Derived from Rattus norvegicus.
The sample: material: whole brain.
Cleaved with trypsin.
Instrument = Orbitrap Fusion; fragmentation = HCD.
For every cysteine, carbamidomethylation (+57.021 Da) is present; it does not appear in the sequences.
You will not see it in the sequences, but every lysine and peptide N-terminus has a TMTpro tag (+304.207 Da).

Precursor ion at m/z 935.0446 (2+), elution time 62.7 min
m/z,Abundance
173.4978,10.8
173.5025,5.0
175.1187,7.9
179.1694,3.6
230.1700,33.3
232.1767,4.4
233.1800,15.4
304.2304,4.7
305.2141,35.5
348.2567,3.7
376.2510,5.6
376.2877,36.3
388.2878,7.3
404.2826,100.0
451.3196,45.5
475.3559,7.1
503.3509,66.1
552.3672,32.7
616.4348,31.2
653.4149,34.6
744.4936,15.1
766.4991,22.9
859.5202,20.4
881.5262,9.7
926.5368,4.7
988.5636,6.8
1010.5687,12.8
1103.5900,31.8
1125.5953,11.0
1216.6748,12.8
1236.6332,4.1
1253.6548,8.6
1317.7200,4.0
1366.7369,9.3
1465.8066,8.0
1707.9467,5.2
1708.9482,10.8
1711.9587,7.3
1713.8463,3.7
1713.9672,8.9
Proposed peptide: VVLQDEDITTK
ID confidence: secure
Monoisotopic mass: 1868.0752 Da
Error: -0.3 ppm
Share of listed intensity explained: 81%
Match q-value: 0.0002
Source protein: Plexin-A2 (Plxna2, D3ZWP6)
Residues: 1563-1573
Species: Rattus norvegicus
Neutral mass: 1868.075 Da
Order not shown by the fragments: none
Peak annotations: cleaved tag at 305.2141, a1 at 376.2877, b1 at 404.2826, y1 at 451.3196, a2 at 475.3559, b2 at 503.3509, y2 at 552.3672, b3 at 616.4348, y3 at 653.4149, b4 at 744.4936, y4 at 766.4991, b5 at 859.5202, y5 at 881.5262, precursor-NH3(2+) at 926.5368, b6 at 988.5636, y6 at 1010.5687, b7 at 1103.5900, y7 at 1125.5953, b8 at 1216.6748, y8-NH3 at 1236.6332, y8 at 1253.6548, b9 at 1317.7200, y9 at 1366.7369, y10 at 1465.8066